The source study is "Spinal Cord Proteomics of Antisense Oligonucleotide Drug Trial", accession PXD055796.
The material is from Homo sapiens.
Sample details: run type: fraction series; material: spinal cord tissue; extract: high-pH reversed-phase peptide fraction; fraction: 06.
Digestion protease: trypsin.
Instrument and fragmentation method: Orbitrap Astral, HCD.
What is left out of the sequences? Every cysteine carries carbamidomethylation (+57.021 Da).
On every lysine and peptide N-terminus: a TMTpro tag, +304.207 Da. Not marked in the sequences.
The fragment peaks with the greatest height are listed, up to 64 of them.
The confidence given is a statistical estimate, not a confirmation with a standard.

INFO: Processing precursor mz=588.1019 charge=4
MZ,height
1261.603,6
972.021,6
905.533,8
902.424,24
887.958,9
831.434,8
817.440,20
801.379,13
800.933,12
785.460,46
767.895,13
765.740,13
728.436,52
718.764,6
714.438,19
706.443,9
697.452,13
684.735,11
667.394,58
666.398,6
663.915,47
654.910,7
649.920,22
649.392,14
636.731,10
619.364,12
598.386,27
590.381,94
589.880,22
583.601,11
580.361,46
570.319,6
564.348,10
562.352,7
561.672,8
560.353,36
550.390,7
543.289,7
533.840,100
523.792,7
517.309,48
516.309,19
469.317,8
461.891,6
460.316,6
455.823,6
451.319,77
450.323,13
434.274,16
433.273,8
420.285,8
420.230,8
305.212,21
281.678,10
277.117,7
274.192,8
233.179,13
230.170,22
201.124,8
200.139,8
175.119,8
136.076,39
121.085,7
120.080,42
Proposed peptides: {"TKVELFENLSEK": "99%"}
Chemical formula: C88[13C]21H180N18[15N]6O31
Theoretical neutral mass: 2348.3773 Da
Explained intensity: 52%
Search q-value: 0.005
From protein: Dystonin (DST, Q03001)
Position in protein: 4266-4277
Protein's organism: Homo sapiens
Interpreted peaks:
m/z 120.08: F immonium
m/z 121.09: F immonium+i
m/z 201.12: LS internal
m/z 277.12: FE internal
m/z 281.68: y2-18^2
m/z 305.21: intact tag
m/z 451.32: y1
m/z 460.32: b3-18^2
m/z 469.32: b3^2
m/z 533.84: b4^2
m/z 562.35: y2-18
m/z 580.36: y2
m/z 583.60: p-18^4
m/z 590.38: b5^2
m/z 654.91: b6-18^2
m/z 663.92: b6^2
m/z 667.39: y3
m/z 728.44: b7^2
m/z 785.46: b8^2